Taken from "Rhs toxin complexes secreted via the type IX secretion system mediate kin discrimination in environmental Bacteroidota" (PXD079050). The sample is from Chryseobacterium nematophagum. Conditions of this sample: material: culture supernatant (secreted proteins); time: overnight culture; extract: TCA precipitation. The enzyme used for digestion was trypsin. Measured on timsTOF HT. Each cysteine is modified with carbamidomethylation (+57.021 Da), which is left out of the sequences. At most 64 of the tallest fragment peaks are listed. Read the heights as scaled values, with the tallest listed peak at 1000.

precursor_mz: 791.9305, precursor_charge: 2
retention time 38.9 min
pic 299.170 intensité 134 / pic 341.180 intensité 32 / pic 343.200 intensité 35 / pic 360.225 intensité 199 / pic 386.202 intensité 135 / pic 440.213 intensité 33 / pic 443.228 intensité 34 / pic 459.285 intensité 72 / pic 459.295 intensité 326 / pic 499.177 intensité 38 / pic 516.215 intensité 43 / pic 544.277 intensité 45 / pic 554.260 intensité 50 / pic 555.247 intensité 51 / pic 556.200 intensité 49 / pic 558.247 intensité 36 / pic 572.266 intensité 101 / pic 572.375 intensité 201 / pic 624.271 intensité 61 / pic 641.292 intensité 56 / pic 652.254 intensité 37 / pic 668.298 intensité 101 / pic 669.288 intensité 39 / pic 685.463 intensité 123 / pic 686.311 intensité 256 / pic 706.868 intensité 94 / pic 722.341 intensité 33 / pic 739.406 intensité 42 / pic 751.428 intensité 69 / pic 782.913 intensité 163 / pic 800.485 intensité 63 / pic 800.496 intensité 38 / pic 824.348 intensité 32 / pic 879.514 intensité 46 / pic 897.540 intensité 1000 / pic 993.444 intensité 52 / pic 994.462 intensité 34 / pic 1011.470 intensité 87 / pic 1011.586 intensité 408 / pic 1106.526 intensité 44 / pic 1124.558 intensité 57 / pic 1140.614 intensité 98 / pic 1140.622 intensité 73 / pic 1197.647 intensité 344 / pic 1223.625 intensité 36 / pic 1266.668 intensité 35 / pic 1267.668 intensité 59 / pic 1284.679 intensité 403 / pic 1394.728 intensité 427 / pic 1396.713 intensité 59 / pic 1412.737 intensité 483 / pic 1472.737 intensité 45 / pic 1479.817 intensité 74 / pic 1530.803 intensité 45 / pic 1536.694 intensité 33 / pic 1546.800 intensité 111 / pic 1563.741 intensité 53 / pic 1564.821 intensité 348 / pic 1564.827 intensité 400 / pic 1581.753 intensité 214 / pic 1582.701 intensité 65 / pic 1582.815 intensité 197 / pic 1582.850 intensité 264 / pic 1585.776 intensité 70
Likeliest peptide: GLQSGENPDLIVNVK
Probability: 0.99
Not ruled out: nothing close
Theoretical neutral mass: 1581.8362 Da
Explained intensity: 69%
Cleavages seen: 11 of 14
Precursor neutral mass: 1581.846 Da
Identified fragments: y8+ at 897.540, y13+ at 1412.737, y13-H2O+ at 1394.728, y9+ at 1011.586, y12+ at 1284.679, y11+ at 1197.647, y4+ at 459.295, prec+ at 1582.850, b7+ at 686.311, y5+ at 572.375, y3+ at 360.225, prec-H2O++ at 782.913, b4+ at 386.202, b3+ at 299.170, y6+ at 685.463, b6+ at 572.266, b7-H2O+ at 668.298, y13++ at 706.868, b10+ at 1011.470, y10+ at 1140.622, y7+ at 800.485, y12-NH3+ at 1267.668, b11+ at 1124.558, b6-NH3+ at 555.247, b6-H2O+ at 554.260, b7-NH3+ at 669.288, b12+ at 1223.625, y3-NH3+ at 343.200, y12-H2O+ at 1266.668, b5+ at 443.228, b10-NH3+ at 994.462, int. NPDL at 440.213